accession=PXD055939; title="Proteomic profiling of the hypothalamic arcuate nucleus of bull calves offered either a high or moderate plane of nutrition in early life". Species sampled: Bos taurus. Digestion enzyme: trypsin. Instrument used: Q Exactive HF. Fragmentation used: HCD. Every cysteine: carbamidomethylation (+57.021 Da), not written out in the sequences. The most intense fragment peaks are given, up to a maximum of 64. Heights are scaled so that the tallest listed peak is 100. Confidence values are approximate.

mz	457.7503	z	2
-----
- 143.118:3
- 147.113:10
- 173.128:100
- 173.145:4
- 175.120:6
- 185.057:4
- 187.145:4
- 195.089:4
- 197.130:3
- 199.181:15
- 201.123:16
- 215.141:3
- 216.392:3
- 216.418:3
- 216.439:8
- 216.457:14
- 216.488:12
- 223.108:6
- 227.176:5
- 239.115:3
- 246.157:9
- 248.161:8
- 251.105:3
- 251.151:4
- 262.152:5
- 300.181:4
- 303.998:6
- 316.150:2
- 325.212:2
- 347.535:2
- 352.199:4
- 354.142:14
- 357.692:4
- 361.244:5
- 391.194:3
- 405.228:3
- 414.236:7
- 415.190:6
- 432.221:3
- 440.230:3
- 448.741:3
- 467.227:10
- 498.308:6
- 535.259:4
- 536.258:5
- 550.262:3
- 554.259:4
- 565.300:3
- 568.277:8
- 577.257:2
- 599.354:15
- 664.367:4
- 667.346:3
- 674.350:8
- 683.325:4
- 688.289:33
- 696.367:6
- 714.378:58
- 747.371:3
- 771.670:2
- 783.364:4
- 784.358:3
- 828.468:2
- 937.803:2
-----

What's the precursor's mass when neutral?
The calculation (m/z − 1.00728) × 2 returns 913.486 Da.

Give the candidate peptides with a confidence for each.
SLDTHITK
Match confidence: very high
Other candidates: none

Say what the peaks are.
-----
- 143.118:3 [?]
- 147.113:10 [y1]
- 173.128:100 [a2]
- 173.145:4 [?]
- 175.120:6 [?]
- 185.057:4 [?]
- 187.145:4 [internal IT-CO]
- 195.089:4 [?]
- 197.130:3 [internal IT-H2O]
- 199.181:15 [?]
- 201.123:16 [b2]
- 215.141:3 [internal IT]
- 216.392:3 [?]
- 216.418:3 [?]
- 216.439:8 [?]
- 216.457:14 [?]
- 216.488:12 [?]
- 223.108:6 [?]
- 227.176:5 [?]
- 239.115:3 [internal TH]
- 246.157:9 [?]
- 248.161:8 [y2]
- 251.105:3 [?]
- 251.151:4 [internal HI]
- 262.152:5 [?]
- 300.181:4 [y5++]
- 303.998:6 [?]
- 316.150:2 [b3]
- 325.212:2 [?]
- 347.535:2 [?]
- 352.199:4 [internal THI]
- 354.142:14 [internal DTH]
- 357.692:4 [y6++]
- 361.244:5 [y3]
- 391.194:3 [?]
- 405.228:3 [y7-H2O++]
- 414.236:7 [y7++]
- 415.190:6 [?]
- 432.221:3 [?]
- 440.230:3 [?]
- 448.741:3 [precursor-H2O++]
- 467.227:10 [internal LDTH]
- 498.308:6 [y4]
- 535.259:4 [?]
- 536.258:5 [?]
- 550.262:3 [?]
- 554.259:4 [b5]
- 565.300:3 [?]
- 568.277:8 [?]
- 577.257:2 [?]
- 599.354:15 [y5]
- 664.367:4 [?]
- 667.346:3 [b6]
- 674.350:8 [?]
- 683.325:4 [?]
- 688.289:33 [?]
- 696.367:6 [y6-H2O]
- 714.378:58 [y6]
- 747.371:3 [?]
- 771.670:2 [?]
- 783.364:4 [?]
- 784.358:3 [?]
- 828.468:2 [?]
- 937.803:2 [?]
-----

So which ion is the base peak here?
The peak at m/z 173.128 comes from a2, that is, the first 2 residues (SL), charge 1+, minus CO.

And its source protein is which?
Tubulin tyrosine ligase like 12 (TTLL12, Q08E58), residues 437 to 444.

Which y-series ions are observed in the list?
y1, y2, y3, y4, y5, y6 and y7.